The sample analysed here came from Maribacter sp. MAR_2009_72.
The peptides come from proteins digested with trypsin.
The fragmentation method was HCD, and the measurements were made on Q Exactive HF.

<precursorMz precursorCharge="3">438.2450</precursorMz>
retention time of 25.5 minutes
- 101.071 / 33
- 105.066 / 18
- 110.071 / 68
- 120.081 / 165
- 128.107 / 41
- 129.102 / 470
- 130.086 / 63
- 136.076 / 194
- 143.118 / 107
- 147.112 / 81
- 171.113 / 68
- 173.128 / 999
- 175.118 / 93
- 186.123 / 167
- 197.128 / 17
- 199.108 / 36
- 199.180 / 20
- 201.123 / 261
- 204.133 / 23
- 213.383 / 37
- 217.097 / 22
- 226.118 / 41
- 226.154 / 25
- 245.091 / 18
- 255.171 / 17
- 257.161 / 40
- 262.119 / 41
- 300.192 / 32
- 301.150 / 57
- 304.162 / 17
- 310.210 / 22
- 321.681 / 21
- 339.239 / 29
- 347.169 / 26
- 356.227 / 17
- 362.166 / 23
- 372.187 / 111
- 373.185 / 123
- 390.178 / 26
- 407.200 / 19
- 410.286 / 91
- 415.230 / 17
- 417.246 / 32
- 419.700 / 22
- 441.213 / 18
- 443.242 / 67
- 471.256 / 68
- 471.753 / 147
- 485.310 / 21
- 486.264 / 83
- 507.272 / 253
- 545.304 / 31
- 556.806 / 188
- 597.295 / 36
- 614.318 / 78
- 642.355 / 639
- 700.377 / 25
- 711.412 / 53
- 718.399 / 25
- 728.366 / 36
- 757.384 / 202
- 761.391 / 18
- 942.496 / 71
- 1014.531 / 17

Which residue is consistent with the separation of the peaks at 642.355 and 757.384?
For a gap of 115.029, the match is aspartate (D), with residue mass 115.027.

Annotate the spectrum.
y1+ 175.12, y2+ 304.16, y3+ 417.25, y4+ 545.30, y5+ 642.36, y5++ 321.68, y6+ 757.38, y7++ 443.24, y8+ 942.50, y8++ 471.75, y9++ 507.27, y10++ 556.81, b2+ 201.12, b3+ 300.19, a2+ 173.13, internal VA-CO 143.12, internal VA 171.11, internal GK 186.12, internal PQ 226.12, internal AGK 257.16, internal GKD 301.15, internal VAGK 356.23, internal AGKD 372.19, imm. Q 101.07

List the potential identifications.
SIVAGKDPQLER [confident]

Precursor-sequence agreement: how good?
The m/z should be 438.2455 in theory, so the error is -1.1 ppm.

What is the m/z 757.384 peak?
m/z 757.384 is identified as y6+, representing the last 6 residues (DPQLER), charge 1+.